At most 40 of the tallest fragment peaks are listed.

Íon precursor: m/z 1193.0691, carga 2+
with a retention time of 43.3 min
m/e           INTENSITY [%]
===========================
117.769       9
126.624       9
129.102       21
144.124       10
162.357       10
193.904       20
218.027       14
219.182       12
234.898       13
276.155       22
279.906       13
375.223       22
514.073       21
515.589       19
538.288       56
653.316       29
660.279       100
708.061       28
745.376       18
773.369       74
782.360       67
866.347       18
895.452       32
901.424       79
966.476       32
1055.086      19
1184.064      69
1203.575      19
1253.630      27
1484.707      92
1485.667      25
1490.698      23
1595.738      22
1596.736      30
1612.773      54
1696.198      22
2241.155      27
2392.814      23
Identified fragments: 276.16 y2 +EK; 375.22 y3 +V; 538.29 y4 +Y; 653.32 y5 +D; 782.36 y6 +E; 895.45 y7 +L; 966.48 y8 +A; 1253.63 y11 +SSL; 1484.71 y14 +GSS; 1612.77 y15 +Q; 660.28 b6; 773.37 b7 +I; 901.42 b8 +Q; 1490.70 b15; 129.10 y1-H2O; 1595.74 y15-NH3; 745.38 a7; 1184.06 prec-H2O 2+; 1596.74 y15-NH3 iso1
Leading candidate: KAESEDIQGSSSSLALEDYVEK
Estimated probability: 99%
Runners-up: -
Modifications: none; Molecular formula: C100H161N25O42; Precursor error: +0.2 ppm; Explained intensity: 72%; Cleavages seen: 11 of 21; Source protein: Uncharacterized protein C3orf20 (C3orf20, Q8ND61); Residues: 848-869; Organism: Homo sapiens; Precursor neutral mass: 2384.124 Da; Order not shown by the fragments: K1-D6, G9-S11, S12-L14, E21-K22

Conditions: Sampled organism(s): Homo sapiens. Peptides were produced with trypsin as the protease. The data were collected using HCD fragmentation.